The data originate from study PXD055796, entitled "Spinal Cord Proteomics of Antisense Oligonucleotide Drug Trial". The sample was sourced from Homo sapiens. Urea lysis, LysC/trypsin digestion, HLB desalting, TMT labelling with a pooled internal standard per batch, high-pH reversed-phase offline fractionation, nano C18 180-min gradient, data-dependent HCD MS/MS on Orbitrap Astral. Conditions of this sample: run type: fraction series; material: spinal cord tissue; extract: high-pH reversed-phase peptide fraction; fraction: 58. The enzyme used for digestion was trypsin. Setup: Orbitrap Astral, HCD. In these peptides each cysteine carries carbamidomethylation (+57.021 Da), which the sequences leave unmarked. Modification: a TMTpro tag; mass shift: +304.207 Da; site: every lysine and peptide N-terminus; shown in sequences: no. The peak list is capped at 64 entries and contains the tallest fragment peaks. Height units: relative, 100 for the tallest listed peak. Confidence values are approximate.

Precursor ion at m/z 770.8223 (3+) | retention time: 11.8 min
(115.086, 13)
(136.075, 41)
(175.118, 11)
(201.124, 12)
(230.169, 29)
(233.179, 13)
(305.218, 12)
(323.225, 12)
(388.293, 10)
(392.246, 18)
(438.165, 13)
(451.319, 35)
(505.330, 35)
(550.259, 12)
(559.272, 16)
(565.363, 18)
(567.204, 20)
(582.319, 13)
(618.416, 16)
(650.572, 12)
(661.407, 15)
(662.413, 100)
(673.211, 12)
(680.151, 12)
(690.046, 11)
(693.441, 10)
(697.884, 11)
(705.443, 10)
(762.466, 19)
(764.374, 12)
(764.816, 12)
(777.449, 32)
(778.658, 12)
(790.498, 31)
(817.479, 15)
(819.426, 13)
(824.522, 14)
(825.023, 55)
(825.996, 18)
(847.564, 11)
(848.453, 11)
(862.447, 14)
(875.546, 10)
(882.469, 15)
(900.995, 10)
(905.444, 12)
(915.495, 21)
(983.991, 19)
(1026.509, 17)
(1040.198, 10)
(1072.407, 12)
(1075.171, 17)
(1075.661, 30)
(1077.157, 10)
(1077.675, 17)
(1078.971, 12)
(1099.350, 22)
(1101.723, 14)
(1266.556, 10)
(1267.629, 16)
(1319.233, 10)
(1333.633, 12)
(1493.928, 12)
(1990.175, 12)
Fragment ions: 451.319 y1; 565.363 y2; 662.413 y3; 777.449 y4; 392.246 b1; 505.330 b2; 618.416 b3; 705.443 b4; 762.466 b5; 875.546 b6; 1101.723 b8; 825.023 b10²⁺; 764.816 parent-H2O³⁺
Rank 1: SLLSGLLIKDPNK
Conf.: 0.99
Could also be: none close
Modifications: only the fixed ones; Matched intensity: 33%; Bonds covered: 11 of 12; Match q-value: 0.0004; From protein: RAC-gamma serine/threonine-protein kinase (AKT3, Q9Y243); Protein positions: 375-387